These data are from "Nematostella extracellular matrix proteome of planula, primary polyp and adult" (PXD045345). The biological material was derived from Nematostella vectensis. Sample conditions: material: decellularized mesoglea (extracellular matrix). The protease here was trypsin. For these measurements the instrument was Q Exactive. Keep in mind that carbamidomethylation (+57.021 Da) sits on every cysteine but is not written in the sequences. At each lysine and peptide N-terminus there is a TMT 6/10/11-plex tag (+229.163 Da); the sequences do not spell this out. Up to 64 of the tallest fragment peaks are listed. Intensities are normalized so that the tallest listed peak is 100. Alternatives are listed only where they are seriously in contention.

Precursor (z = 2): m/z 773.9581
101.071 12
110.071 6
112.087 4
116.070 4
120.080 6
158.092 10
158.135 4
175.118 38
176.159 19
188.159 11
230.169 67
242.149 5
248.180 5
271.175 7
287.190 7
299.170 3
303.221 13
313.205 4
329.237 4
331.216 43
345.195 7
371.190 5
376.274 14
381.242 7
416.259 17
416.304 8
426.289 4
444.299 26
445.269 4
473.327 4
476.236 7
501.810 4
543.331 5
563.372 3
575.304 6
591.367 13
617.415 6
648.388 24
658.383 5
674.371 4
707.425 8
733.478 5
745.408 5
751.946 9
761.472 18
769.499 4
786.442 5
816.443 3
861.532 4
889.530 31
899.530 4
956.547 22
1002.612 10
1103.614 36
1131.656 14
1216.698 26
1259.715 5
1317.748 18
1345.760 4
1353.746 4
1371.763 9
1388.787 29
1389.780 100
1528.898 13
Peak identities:
175.118: y1
416.259: y3
658.383: y5
786.442: y6
899.530: y7
956.547: y8
1103.614: y9
1216.698: y10
331.216: b1
444.299: b2
591.367: b3
648.388: b4
761.472: b5
889.530: b6
1002.612: b7
1131.656: b8
1259.715: b9
158.092: y1-NH3
271.175: y2-NH3
426.289: b2-H2O
303.221: a1
416.304: a2
563.372: a3
733.478: a5
861.532: a6
242.149: int. LQ
299.170: int. GLQ
371.190: int. QLE
101.071: immonium Q
112.087: immonium R-NH3
120.080: immonium F
230.169: intact tag
Best candidate: TIFGLQLEQLR (0.99)
Modifications: only the fixed ones
Mass error: -4.2 ppm
Intensity explained: 59%
Protein match: Bifunctional purine biosynthesis protein ATIC (NEMVEDRAFT_v1g170139, A7SFU6)
Position in protein: 383-393
Organism: Nematostella vectensis
Precursor neutral mass: 1545.902 Da